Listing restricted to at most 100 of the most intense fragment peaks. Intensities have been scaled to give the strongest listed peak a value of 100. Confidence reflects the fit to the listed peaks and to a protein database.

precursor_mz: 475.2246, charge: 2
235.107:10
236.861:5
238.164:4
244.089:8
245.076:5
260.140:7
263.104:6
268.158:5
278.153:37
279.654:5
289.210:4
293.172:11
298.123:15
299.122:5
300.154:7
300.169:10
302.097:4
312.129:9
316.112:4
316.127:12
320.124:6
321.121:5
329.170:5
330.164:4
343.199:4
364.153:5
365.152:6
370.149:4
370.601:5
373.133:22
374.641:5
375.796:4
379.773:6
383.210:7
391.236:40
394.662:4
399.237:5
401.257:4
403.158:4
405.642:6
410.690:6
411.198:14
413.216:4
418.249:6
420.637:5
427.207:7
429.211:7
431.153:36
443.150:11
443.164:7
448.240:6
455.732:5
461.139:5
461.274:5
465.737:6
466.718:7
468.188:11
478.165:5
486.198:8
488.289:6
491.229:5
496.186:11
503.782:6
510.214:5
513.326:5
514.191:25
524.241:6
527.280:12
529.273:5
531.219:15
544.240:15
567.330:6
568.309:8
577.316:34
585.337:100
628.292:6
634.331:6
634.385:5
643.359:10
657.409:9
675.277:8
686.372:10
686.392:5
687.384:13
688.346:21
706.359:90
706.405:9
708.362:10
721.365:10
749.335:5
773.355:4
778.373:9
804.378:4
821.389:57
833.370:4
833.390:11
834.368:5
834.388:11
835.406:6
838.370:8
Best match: (+57.02)-ADEWLMK
Estimated probability: 90%
PTMs: carbamidomethylation on the N-terminus; Mass error: -3.0 ppm; Cleavages seen: 5 of 6; Observed mass: 948.435 Da
Annotation:
| m/z | ion |
|---|---|
| 278.153 | y(2) |
| 391.236 | y(3) |
| 577.316 | y(4) |
| 706.359 | y(5) |
| 821.389 | y(6) |
| 411.198 | y(6)++ |
| 244.089 | b(2) |
| 373.133 | b(3) |
| 260.140 | y(2)-H2O |
| 688.346 | y(5)-H2O |
| 466.718 | precursor-NH3++ |
| 429.211 | int(EWL) |
| 431.153 | int(DEW) |
| 544.240 | int(DEWL) |

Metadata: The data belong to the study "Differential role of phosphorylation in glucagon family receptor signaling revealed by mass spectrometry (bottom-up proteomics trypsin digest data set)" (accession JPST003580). Derived from Homo sapiens. Digestion was done with trypsin.